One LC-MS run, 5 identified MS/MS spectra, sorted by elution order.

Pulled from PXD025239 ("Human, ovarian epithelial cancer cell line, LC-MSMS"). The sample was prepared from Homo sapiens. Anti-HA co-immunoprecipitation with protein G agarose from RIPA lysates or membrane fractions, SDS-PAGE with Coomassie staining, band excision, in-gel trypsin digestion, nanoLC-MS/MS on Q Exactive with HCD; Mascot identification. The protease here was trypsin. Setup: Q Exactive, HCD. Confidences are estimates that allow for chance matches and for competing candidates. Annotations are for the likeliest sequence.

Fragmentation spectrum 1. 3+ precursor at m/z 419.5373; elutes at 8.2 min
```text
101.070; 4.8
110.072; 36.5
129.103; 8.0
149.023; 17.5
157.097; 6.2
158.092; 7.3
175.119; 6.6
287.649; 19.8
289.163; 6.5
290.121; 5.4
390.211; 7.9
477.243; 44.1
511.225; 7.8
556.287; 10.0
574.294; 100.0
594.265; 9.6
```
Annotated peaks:
175.119 → y1 +R
289.163 → y3 +GG
390.211 → y4 +T
477.243 → y5 +S
574.294 → y6 +P
287.649 → y6++
511.225 → b5
158.092 → y1-NH3
556.287 → y6-H2O
594.265 → b6-H2O
101.070 → imm Q
110.072 → imm H
Plausible peptides:
* STHGQTAPSTGGR (99%)

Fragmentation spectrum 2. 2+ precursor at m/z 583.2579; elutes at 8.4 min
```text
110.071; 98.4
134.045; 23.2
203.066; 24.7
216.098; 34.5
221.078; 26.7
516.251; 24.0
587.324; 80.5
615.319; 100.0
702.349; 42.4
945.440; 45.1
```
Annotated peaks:
134.045 → y1 +D
221.078 → y2 +S
516.251 → b5
615.319 → b6 +V
702.349 → b7 +S
945.440 → b9 +QD
203.066 → y2-H2O
587.324 → a6
216.098 → int. SQ
Plausible peptides:
* RQGSSVSQDSD (99%)

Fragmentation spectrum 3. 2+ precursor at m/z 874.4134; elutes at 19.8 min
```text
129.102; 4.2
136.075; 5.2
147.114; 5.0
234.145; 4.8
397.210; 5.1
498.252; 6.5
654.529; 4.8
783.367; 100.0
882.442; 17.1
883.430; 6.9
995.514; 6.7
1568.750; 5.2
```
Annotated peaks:
147.114 → y1 +K
234.145 → y2 +S
397.210 → y3 +Y
498.252 → y4 +T
783.367 → y7 +PGM
882.442 → y8 +V
995.514 → y9 +L
129.102 → a2
136.075 → imm Y
Plausible peptides:
* VGGSSDSYLVPGMTYSK (90%)

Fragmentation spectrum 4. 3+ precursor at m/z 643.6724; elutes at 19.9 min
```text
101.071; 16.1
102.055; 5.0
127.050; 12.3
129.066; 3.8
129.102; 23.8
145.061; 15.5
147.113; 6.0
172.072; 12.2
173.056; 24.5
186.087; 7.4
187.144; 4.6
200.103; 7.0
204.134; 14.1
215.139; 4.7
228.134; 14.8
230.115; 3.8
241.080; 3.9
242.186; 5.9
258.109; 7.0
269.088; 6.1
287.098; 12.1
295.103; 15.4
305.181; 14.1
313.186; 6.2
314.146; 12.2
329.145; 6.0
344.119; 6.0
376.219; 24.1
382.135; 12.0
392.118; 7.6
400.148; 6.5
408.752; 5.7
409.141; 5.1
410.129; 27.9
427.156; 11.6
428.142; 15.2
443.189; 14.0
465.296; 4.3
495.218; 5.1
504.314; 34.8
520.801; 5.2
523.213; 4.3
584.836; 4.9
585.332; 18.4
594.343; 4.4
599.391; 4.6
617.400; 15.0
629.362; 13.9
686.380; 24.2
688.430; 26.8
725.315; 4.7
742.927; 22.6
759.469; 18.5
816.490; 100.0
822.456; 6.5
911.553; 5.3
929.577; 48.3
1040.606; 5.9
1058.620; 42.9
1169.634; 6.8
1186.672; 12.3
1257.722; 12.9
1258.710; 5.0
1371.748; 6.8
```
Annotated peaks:
147.113 → y1 +K
204.134 → y2 +G
305.181 → y3 +T
376.219 → y4 +A
504.314 → y5 +K
617.400 → y6 +L
688.430 → y7 +A
759.469 → y8 +A
816.490 → y9 +G
408.752 → y9++
929.577 → y10 +L
465.296 → y10++
1058.620 → y11 +E
1186.672 → y12 +Q
1257.722 → y13 +A
629.362 → y13++
1371.748 → y14 +N
686.380 → y14++
742.927 → y15++ +I
173.056 → b2 +DG
287.098 → b3 +N
344.119 → b4 +G
129.102 → y1-H2O
599.391 → y6-H2O
911.553 → y10-H2O
1040.606 → y11-H2O
520.801 → y11-H2O++
1169.634 → y12-NH3
584.836 → y12-H2O++
585.332 → y12-NH3++
269.088 → b3-H2O
427.156 → b5-H2O
428.142 → b5-NH3
725.315 → b8-H2O
145.061 → a2
129.066 → int. GA
172.072 → int. GN
186.087 → int. NA
187.144 → int. TI-CO
200.103 → int. AQ
215.139 → int. TI
228.134 → int. IN
230.115 → int. ATG
242.186 → int. LK
258.109 → int. QE
313.186 → int. LGAA
314.146 → int. NAQ
329.145 → int. AQE
443.189 → int. NAQE
101.071 → imm Q
102.055 → imm E
Plausible peptides:
* DGNGTINAQELGAALKATGK (99%)

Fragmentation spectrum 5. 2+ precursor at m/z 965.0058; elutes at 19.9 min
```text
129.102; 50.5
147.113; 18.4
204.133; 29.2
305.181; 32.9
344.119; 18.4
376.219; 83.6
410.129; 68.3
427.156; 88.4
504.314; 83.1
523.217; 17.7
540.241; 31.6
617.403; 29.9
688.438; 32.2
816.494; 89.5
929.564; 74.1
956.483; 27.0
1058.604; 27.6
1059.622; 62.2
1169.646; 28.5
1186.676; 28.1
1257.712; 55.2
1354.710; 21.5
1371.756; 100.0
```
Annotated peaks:
147.113 → y1 +K
204.133 → y2 +G
305.181 → y3 +T
376.219 → y4 +A
504.314 → y5 +K
617.403 → y6 +L
688.438 → y7 +A
816.494 → y9 +GA
1186.676 → y12 +QEL
1257.712 → y13 +A
1371.756 → y14 +N
344.119 → b4
129.102 → y1-H2O
1169.646 → y12-NH3
427.156 → b5-H2O
540.241 → b6-H2O
956.483 → precursor-NH3++
Plausible peptides:
* DGNGTINAQELGAALKATGK (99%)